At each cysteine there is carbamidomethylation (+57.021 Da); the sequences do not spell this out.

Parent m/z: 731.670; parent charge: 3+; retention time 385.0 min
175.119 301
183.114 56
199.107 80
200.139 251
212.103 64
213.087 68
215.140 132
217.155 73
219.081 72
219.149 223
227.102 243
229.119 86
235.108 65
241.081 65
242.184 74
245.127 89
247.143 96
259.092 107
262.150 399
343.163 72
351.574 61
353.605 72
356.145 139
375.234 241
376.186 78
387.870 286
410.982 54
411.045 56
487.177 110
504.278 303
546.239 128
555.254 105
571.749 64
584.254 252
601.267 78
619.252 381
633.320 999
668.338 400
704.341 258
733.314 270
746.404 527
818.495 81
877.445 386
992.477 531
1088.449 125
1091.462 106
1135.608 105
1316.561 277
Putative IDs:
#1 FVEGNADPEEIDMIEELSR | 0.99
Formula: C93H145N23O36S
Theoretical neutral mass: 2191.9943 Da
Bond coverage: 12 of 18
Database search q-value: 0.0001
Protein: NADH dehydrogenase [ubiquinone] flavoprotein 1, mitochondrial (TRIADDRAFT_28664, B3S4B4)
Neutral mass: 2191.988 Da
Ion assignments: {"y1": 175.119, "y2": 262.150, "y3": 375.234, "y4": 504.278, "y5": 633.320, "y6": 746.404, "y7": 877.445, "y8": 992.477, "b2": 247.143, "b3": 376.186, "b7": 733.314, "b10": 1088.449, "b12": 1316.561, "y2-NH3": 245.127, "a2": 219.149, "int PE-CO": 199.107, "int DP": 213.087, "int PE": 227.102, "int VE": 229.119, "int EE-H2O": 241.081, "int EE": 259.092, "int PEE": 356.145, "int PEEID": 584.254}

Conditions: The material is from Trichoplax sp. H2. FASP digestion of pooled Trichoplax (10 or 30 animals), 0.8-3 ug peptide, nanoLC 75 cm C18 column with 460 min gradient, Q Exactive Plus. Experimental condition: material: whole animals. The digestion used trypsin. The peptide ions were fragmented by HCD.